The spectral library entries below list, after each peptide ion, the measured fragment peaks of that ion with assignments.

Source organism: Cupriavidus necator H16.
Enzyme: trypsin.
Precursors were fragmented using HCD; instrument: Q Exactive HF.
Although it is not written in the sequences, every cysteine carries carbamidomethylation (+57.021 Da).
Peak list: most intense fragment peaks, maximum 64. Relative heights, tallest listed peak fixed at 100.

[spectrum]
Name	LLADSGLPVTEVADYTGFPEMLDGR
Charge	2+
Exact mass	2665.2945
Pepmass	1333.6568
|| MZ || Relative (%) || ion ||
|| 197.129 || 3 || internal-PV ||
|| 199.181 || 4 || a2+ ||
|| 227.175 || 6 || b2+ ||
|| 232.140 || 22 || y2+ ||
|| 258.145 || 8 || internal-SGL ||
|| 284.197 || 2 ||  ||
|| 295.238 || 3 ||  ||
|| 298.176 || 3 || internal-PVT ||
|| 300.155 || 3 || internal-LAD ||
|| 347.167 || 7 || y3+ ||
|| 353.218 || 3 ||  ||
|| 371.229 || 8 ||  ||
|| 373.172 || 5 || internal-DSGL ||
|| 399.188 || 2 ||  ||
|| 413.239 || 5 || b4+ ||
|| 416.214 || 3 ||  ||
|| 426.198 || 4 ||  ||
|| 427.220 || 7 || internal-PVTE ||
|| 444.209 || 10 ||  ||
|| 452.250 || 2 ||  ||
|| 460.251 || 4 || y4+ ||
|| 481.302 || 3 ||  ||
|| 484.312 || 4 ||  ||
|| 486.256 || 6 ||  ||
|| 512.271 || 6 ||  ||
|| 526.287 || 7 || internal-PVTEV ||
|| 529.298 || 7 || a6+ ||
|| 539.282 || 9 || b6-H2O+ ||
|| 557.293 || 27 || b6+ ||
|| 591.292 || 7 || y5+ ||
|| 597.323 || 3 || internal-PVTEVA ||
|| 599.340 || 5 ||  ||
|| 625.356 || 4 ||  ||
|| 642.382 || 13 || a7+ ||
|| 652.367 || 7 || b7-H2O+ ||
|| 670.378 || 14 || b7+ ||
|| 712.351 || 6 ||  ||
|| 753.412 || 3 ||  ||
|| 817.387 || 50 || y7+ ||
|| 866.499 || 3 || b9+ ||
|| 875.413 || 3 ||  ||
|| 964.456 || 6 || y8+ ||
|| 998.969 || 2 || y18++ ||
|| 999.470 || 4 || y18++ M+1 ||
|| 1021.477 || 18 || y9+ ||
|| 1122.525 || 17 || y10+ ||
|| 1150.599 || 3 ||  ||
|| 1180.551 || 3 ||  ||
|| 1285.589 || 21 || y11+ ||
|| 1400.616 || 14 || y12+ ||
|| 1471.653 || 24 || y13+ ||
|| 1570.721 || 13 || y14+ ||
|| 1699.764 || 7 || y15+ ||
|| 1700.766 || 9 || y15+ M+1 ||
|| 1765.799 || 2 ||  ||
|| 1800.813 || 18 || y16+ ||
|| 1899.882 || 2 || y17+ ||
|| 1900.883 || 4 || y17+ M+1 ||
|| 1978.921 || 3 || y18-H2O+ ||
|| 1979.928 || 4 || y18-H2O+ M+1 ||
|| 1996.936 || 70 || y18+ ||
|| 1997.938 || 100 || y18+ M+1 ||
|| 2111.020 || 2 ||  ||
|| 2168.040 || 4 ||  ||
How sure: 99%

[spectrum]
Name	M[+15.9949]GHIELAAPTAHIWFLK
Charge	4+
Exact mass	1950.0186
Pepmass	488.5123
|| MZ || Relative (%) || ion ||
|| 136.076 || 7 ||  ||
|| 141.102 || 5 ||  ||
|| 147.113 || 26 || y1+ ||
|| 157.134 || 6 || internal-LA-CO ||
|| 159.092 || 5 || W immonium ||
|| 171.113 || 12 || internal-PT-CO ||
|| 181.097 || 7 || internal-PT-H2O ||
|| 185.128 || 8 || internal-LA ||
|| 195.088 || 6 || internal-GH ||
|| 199.108 || 10 || internal-PT ||
|| 209.793 || 7 ||  ||
|| 209.806 || 5 ||  ||
|| 246.632 || 7 ||  ||
|| 251.150 || 6 || internal-HI ||
|| 252.134 || 7 || internal-APT-H2O ||
|| 260.197 || 14 || y2+ ||
|| 260.629 || 13 ||  ||
|| 270.144 || 5 || internal-APT ||
|| 278.125 || 14 || b3-CH4SO+ ||
|| 292.629 || 7 || b5++ ||
|| 317.171 || 8 ||  ||
|| 335.173 || 7 ||  ||
|| 342.123 || 14 || b3+ ||
|| 352.690 || 5 ||  ||
|| 353.687 || 5 ||  ||
|| 371.546 || 20 || y9+++ ||
|| 379.210 || 5 ||  ||
|| 391.208 || 12 || b4-CH4SO+ ||
|| 407.204 || 12 || internal-PTAH ||
|| 407.265 || 13 || y3+ ||
|| 422.248 || 10 || y6++ ||
|| 427.214 || 11 || a4+ ||
|| 455.207 || 11 || b4+ ||
|| 457.765 || 7 || y7++ ||
|| 492.219 || 5 ||  ||
|| 499.285 || 5 || y8-H2O++ ||
|| 503.223 || 5 ||  ||
|| 508.292 || 13 || y8++ ||
|| 513.282 || 7 ||  ||
|| 520.251 || 19 || b5-CH4SO+ ||
|| 520.289 || 8 || internal-PTAHI ||
|| 547.812 || 6 || y9-H2O++ ||
|| 556.816 || 100 || y9++ ||
|| 561.821 || 5 ||  ||
|| 584.250 || 37 || b5+ ||
|| 592.335 || 23 || y10++ ||
|| 593.344 || 28 || y4+ ||
|| 596.840 || 7 ||  ||
|| 605.295 || 5 ||  ||
|| 619.334 || 9 || y11-NH3++ ||
|| 627.853 || 5 || y11++ ||
|| 633.335 || 13 || b6-CH4SO+ ||
|| 668.867 || 5 ||  ||
|| 697.333 || 30 || b6+ ||
|| 704.372 || 11 || b7-CH4SO+ ||
|| 706.366 || 6 || internal-PTAHIW ||
|| 706.429 || 14 || y5+ ||
|| 768.367 || 22 || b7+ ||
|| 843.488 || 18 || y6+ ||
|| 853.436 || 13 ||  ||
|| 914.523 || 17 || y7+ ||
|| 966.518 || 7 ||  ||
|| 1015.572 || 17 || y8+ ||
|| 1112.623 || 12 || y9+ ||
How sure: 99%

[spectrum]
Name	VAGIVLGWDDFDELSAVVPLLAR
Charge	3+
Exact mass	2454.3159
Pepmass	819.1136
|| MZ || Relative (%) || ion ||
|| 171.113 || 7 || b2+ ||
|| 175.119 || 13 || y1+ ||
|| 183.113 || 5 || internal-LS-H2O ||
|| 183.149 || 4 || internal-PL-CO ||
|| 185.165 || 5 || internal-IV-CO ||
|| 201.124 || 5 || internal-LS ||
|| 211.144 || 4 || internal-PL ||
|| 213.087 || 7 ||  ||
|| 213.160 || 5 || internal-IV ||
|| 228.134 || 16 || b3+ ||
|| 242.150 || 5 || internal-AGI ||
|| 245.077 || 10 || internal-DE ||
|| 246.156 || 3 || y2+ ||
|| 258.145 || 5 || internal-SAV ||
|| 270.181 || 5 || internal-GIV ||
|| 282.181 || 5 ||  ||
|| 285.192 || 11 || y5++ ||
|| 294.145 || 4 ||  ||
|| 298.175 || 5 ||  ||
|| 312.156 || 3 ||  ||
|| 313.224 || 17 || a4+ ||
|| 326.171 || 10 ||  ||
|| 327.203 || 4 ||  ||
|| 341.219 || 26 || b4+ ||
|| 387.199 || 4 ||  ||
|| 395.265 || 5 || internal-PLLA ||
|| 412.292 || 8 || a5+ ||
|| 440.287 || 20 || b5+ ||
|| 454.302 || 13 ||  ||
|| 472.323 || 3 || y4+ ||
|| 493.157 || 4 || internal-DDFD ||
|| 501.278 || 5 ||  ||
|| 525.376 || 6 || a6+ ||
|| 552.351 || 4 || y5-NH3+ ||
|| 553.372 || 18 || b6+ ||
|| 569.377 || 100 || y5+ ||
|| 610.392 || 7 || b7+ ||
|| 613.295 || 16 ||  ||
|| 622.199 || 5 ||  ||
|| 668.445 || 62 || y6+ ||
|| 697.404 || 5 ||  ||
|| 736.256 || 5 ||  ||
|| 767.514 || 68 || y7+ ||
|| 786.392 || 4 ||  ||
|| 796.471 || 10 || b8+ ||
|| 800.387 || 3 ||  ||
|| 802.389 || 5 ||  ||
|| 803.403 || 4 ||  ||
|| 813.411 || 6 ||  ||
|| 838.551 || 38 || y8+ ||
|| 849.338 || 7 ||  ||
|| 865.301 || 9 ||  ||
|| 868.432 || 7 ||  ||
|| 911.497 || 4 || b9+ ||
|| 925.583 || 76 || y9+ ||
|| 931.429 || 3 ||  ||
|| 941.466 || 5 ||  ||
|| 978.384 || 7 ||  ||
|| 1026.527 || 6 || b10+ ||
|| 1038.667 || 9 || y10+ ||
|| 1167.707 || 4 || y11+ ||
|| 1173.596 || 6 || b11+ ||
|| 1288.618 || 11 || b12+ ||
|| 1417.665 || 23 || b13+ ||
How sure: 99%

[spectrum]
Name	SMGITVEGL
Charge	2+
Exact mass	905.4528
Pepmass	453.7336
|| MZ || Relative (%) || ion ||
|| 70.066 || 2 ||  ||
|| 72.081 || 20 || V immonium ||
|| 74.061 || 2 || T immonium ||
|| 84.045 || 5 || E-H2O immonium ||
|| 86.097 || 100 || L/I immonium ||
|| 87.056 || 2 ||  ||
|| 102.055 || 20 || E immonium ||
|| 104.053 || 3 || M immonium ||
|| 120.081 || 2 ||  ||
|| 130.050 || 2 ||  ||
|| 132.102 || 85 || y1+ ||
|| 143.082 || 27 ||  ||
|| 143.118 || 53 ||  ||
|| 169.061 || 6 || internal-EG-H2O ||
|| 171.113 || 9 || y2-H2O+ ||
|| 173.129 || 13 || internal-TV-CO ||
|| 183.113 || 3 || internal-TV-H2O ||
|| 187.071 || 4 || internal-EG ||
|| 189.123 || 79 || y2+ ||
|| 191.085 || 28 || a2+ ||
|| 201.124 || 20 || internal-TV ||
|| 215.139 || 2 || internal-IT ||
|| 219.080 || 17 || b2+ ||
|| 229.118 || 10 || internal-VE ||
|| 241.064 || 2 ||  ||
|| 254.150 || 18 || internal-GIT-H2O ||
|| 272.161 || 9 || internal-GIT ||
|| 276.101 || 31 || b3+ ||
|| 282.145 || 4 ||  ||
|| 286.137 || 2 ||  ||
|| 300.155 || 18 || y3-H2O+ ||
|| 318.166 || 8 || y3+ ||
|| 325.223 || 2 ||  ||
|| 330.147 || 2 ||  ||
|| 330.166 || 6 || internal-TVE ||
|| 353.218 || 6 ||  ||
|| 359.138 || 5 ||  ||
|| 361.190 || 12 || a4+ ||
|| 369.177 || 2 ||  ||
|| 371.174 || 2 || b4-H2O+ ||
|| 371.229 || 3 || internal-GITV ||
|| 377.150 || 2 ||  ||
|| 385.192 || 3 ||  ||
|| 387.187 || 4 || internal-TVEG ||
|| 389.185 || 5 || b4+ ||
|| 417.234 || 2 || y4+ ||
|| 427.201 || 2 ||  ||
|| 435.333 || 9 ||  ||
|| 437.186 || 4 ||  ||
|| 440.195 || 2 ||  ||
|| 443.231 || 2 ||  ||
|| 444.229 || 2 ||  ||
|| 458.207 || 7 ||  ||
|| 462.238 || 2 || a5+ ||
|| 472.222 || 9 || b5-H2O+ ||
|| 482.259 || 2 ||  ||
|| 490.233 || 6 || b5+ ||
|| 500.270 || 2 || y5-H2O+ ||
|| 543.296 || 2 ||  ||
|| 553.281 || 4 ||  ||
|| 571.290 || 6 || b6-H2O+ ||
|| 587.249 || 3 ||  ||
|| 589.298 || 2 || b6+ ||
|| 644.271 || 2 ||  ||
How sure: 99%

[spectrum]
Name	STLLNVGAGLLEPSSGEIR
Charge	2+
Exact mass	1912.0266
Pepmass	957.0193
|| MZ || Relative (%) || ion ||
|| 136.076 || 3 ||  ||
|| 175.119 || 7 || y1+ ||
|| 186.124 || 2 || internal-NV-CO ||
|| 189.087 || 3 || b2+ ||
|| 197.129 || 2 ||  ||
|| 199.181 || 3 || internal-LL-CO ||
|| 201.087 || 2 ||  ||
|| 214.119 || 3 || internal-NV ||
|| 227.175 || 3 || internal-LL ||
|| 228.134 || 4 || internal-LN ||
|| 284.161 || 26 || b3-H2O+ ||
|| 288.203 || 6 || y2+ ||
|| 302.171 || 16 || b3+ ||
|| 327.203 || 2 || internal-LNV ||
|| 341.219 || 6 || internal-LLN ||
|| 387.261 || 2 || a4+ ||
|| 397.244 || 2 || b4-H2O+ ||
|| 398.204 || 2 ||  ||
|| 415.255 || 7 || b4+ ||
|| 440.286 || 2 || internal-LLNV ||
|| 474.268 || 2 || y4+ ||
|| 480.244 || 2 ||  ||
|| 484.278 || 3 ||  ||
|| 493.276 || 2 ||  ||
|| 494.261 || 3 || y9++ ||
|| 497.273 || 4 ||  ||
|| 511.288 || 3 || b5-H2O+ ||
|| 512.272 || 7 || b5-NH3+ ||
|| 529.299 || 7 || b5+ ||
|| 561.300 || 2 || y5+ ||
|| 583.345 || 3 ||  ||
|| 592.346 || 3 ||  ||
|| 593.331 || 4 ||  ||
|| 600.373 || 2 || a6+ ||
|| 610.358 || 4 || b6-H2O+ ||
|| 611.341 || 7 || b6-NH3+ ||
|| 628.367 || 13 || b6+ ||
|| 650.351 || 2 ||  ||
|| 668.361 || 4 || b7-NH3+ ||
|| 721.384 || 2 ||  ||
|| 728.358 || 3 || y7-NH3+ ||
|| 739.399 || 3 || b8-NH3+ ||
|| 745.384 || 66 || y7+ ||
|| 756.428 || 2 || b8+ ||
|| 778.411 || 2 ||  ||
|| 796.423 || 3 || b9-NH3+ ||
|| 813.450 || 2 || b9+ ||
|| 838.392 || 2 ||  ||
|| 839.397 || 2 ||  ||
|| 856.416 || 2 || y8-H2O+ ||
|| 874.426 || 30 || y8+ ||
|| 909.508 || 2 || b10-NH3+ ||
|| 926.532 || 4 || b10+ ||
|| 948.514 || 3 || p-NH3++ ||
|| 987.511 || 35 || y9+ ||
|| 1100.596 || 12 || y10+ ||
|| 1157.617 || 45 || y11+ ||
|| 1228.654 || 18 || y12+ ||
|| 1267.668 || 2 || y13-H2O+ ||
|| 1285.676 || 100 || y13+ ||
|| 1384.745 || 22 || y14+ ||
|| 1481.767 || 2 || y15-NH3+ ||
|| 1498.786 || 23 || y15+ ||
|| 1611.875 || 3 || y16+ ||
How sure: 99%